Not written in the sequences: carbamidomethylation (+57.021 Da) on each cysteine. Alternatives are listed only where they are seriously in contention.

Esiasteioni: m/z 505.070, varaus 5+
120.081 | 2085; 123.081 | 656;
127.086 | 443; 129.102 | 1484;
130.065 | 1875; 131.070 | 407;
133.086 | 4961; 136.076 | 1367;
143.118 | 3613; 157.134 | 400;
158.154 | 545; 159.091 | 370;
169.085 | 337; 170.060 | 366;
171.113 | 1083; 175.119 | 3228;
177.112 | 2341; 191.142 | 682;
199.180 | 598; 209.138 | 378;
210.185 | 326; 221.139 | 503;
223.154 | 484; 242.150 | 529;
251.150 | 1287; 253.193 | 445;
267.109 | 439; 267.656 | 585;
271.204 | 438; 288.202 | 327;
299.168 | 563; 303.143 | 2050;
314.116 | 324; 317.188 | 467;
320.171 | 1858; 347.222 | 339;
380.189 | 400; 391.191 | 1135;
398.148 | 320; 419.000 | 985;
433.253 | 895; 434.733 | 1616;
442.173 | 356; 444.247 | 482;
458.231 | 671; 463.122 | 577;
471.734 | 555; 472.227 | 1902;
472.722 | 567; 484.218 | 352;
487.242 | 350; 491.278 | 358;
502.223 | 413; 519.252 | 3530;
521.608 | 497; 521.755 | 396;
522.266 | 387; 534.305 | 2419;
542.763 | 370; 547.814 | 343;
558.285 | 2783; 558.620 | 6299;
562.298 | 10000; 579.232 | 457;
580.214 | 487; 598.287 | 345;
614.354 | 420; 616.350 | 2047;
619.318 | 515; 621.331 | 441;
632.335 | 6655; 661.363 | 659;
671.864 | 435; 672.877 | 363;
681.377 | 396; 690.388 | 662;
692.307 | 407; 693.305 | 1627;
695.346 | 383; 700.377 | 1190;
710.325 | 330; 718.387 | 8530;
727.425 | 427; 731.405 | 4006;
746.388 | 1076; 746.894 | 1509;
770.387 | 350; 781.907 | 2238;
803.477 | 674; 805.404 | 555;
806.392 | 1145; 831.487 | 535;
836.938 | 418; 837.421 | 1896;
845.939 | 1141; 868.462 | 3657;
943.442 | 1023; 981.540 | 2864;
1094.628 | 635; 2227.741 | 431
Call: YRLEVGIQAMEHLIHVLQTDR [99%]
Formula: C111H181N33O32S
Monoisotopic mass: 2520.3271 Da
Source protein: General vesicular transport factor p115 (USO1, O60763)
Residues: 53-73
Observed mass: 2520.314 Da
Assignments: 562.298 -> b4, 718.387 -> b6, 632.335 -> y5, 731.405 -> y6, 868.462 -> y7, 143.118 -> GI-CO internal, 519.252 -> y4, 175.119 -> y1, 981.540 -> y8, 534.305 -> a4, 781.907 -> y13++, 303.143 -> b2-NH3, 616.350 -> y10++, 837.421 -> y14-NH3++, 320.171 -> b2, 434.733 -> y7++, 746.894 -> y12++ isotope, 136.076 -> immonium Y, 251.150 -> HL internal, 700.377 -> b6-H2O, 845.939 -> y14++, 391.191 -> y3, 171.113 -> GI internal, 746.388 -> y12++, 433.253 -> b3, 690.388 -> a6, 661.363 -> b5, 1094.628 -> y9, 242.150 -> IQ internal, 521.608 -> y13+++, 223.154 -> HL-CO internal, 267.109 -> EH internal, 671.864 -> y11-H2O++, 836.938 -> y14-H2O++, 502.223 -> y4-NH3, 380.189 -> EHL internal, 491.278 -> y8++, 547.814 -> y9++, 398.148 -> MEH internal

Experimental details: The sample was prepared from Homo sapiens. Conditions of this sample: run type: fraction series; strain: HEK293; material: cells; dose: 250 µg peptide; fraction: 05. The protease used was trypsin. Ions fragmented via HCD.